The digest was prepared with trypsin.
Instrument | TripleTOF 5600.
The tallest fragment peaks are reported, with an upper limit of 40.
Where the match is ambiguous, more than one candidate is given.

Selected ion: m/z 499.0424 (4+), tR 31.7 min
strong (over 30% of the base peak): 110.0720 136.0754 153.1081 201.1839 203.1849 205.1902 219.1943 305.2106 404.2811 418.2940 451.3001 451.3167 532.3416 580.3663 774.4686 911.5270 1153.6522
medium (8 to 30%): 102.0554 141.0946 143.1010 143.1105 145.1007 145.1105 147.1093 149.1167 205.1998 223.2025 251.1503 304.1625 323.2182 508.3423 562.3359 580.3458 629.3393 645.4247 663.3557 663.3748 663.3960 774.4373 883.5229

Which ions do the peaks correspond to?
451.32 [y1], 580.37 [y2], 404.28 [b1], 532.34 [b2], 645.42 [b3], 774.47 [b4], 911.53 [b5], 1153.65 [b7], 102.06 [immonium E], 110.07 [immonium H], 305.21 [cleaved tag]

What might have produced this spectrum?
(+304.21)-VQLEHLEFLEK(+304.21) 99%